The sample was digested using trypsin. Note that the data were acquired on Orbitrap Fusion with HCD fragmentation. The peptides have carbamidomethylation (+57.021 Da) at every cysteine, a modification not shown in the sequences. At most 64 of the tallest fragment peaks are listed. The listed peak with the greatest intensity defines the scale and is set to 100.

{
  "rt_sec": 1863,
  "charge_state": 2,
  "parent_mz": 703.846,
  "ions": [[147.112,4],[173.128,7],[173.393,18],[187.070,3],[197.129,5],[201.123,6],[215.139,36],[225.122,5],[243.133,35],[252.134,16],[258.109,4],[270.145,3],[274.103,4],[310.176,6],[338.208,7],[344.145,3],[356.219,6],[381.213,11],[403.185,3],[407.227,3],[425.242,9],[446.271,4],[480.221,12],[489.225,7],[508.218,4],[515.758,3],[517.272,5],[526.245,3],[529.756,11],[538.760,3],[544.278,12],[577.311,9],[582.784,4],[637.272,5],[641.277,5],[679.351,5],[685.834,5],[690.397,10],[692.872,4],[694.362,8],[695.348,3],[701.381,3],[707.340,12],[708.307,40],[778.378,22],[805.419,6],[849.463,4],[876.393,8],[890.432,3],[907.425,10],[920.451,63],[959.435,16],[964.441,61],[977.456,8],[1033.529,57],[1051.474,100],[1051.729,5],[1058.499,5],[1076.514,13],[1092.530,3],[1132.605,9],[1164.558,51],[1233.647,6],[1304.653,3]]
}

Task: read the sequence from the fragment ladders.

For precursor m/z 703.846 and charge 2+: neutral mass 1405.677 Da.

y ions read from the C-terminal end; the starting point is water plus a proton (19.018):
y1 147.112: +128.094 = K
y2 310.176: +163.064 = Y
y3 381.213: +71.037 = A
y4 544.278: +163.065 = Y
y5 707.340: +163.062 = Y
y6 778.378: +71.038 = A
y7 907.425: +129.047 = E
y8 964.441: +57.016 = G
y9 1051.474: +87.033 = S
y10 1164.558: +113.084 = L/I
End of the y ladder to MH+: 242.13 = a gap that fits E + L/I, or K + N (order open)

b series (read from the N-terminus; start 1.007, a proton):
b2 243.133: +242.126 = a gap that fits E + L/I, or K + N (order open)
b3 356.219: +113.086 = L/I

From these steps alone: {242.126}LSGEAYYAYK. Read L as L or I.

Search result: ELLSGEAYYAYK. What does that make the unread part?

The gap of 242.126 is EL, calculated 242.127.
Calculated mass 1405.677 Da; observed 1405.677 Da.

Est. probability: 0.99
Peak annotations: y1 147.11, y2 310.18, y3 381.21, y4 544.28, y5 707.34, y6 778.38, y7 907.43, y8 964.44, y9 1051.47, y9++ 526.25, y10 1164.56, y10++ 582.78, b2 243.13, b3 356.22, b2-H2O 225.12, b3-H2O 338.21, b4-H2O 425.24, a2 215.14, int. LS-CO 173.13, int. GE 187.07, int. LS 201.12, int. GEA 258.11, int. SGE 274.10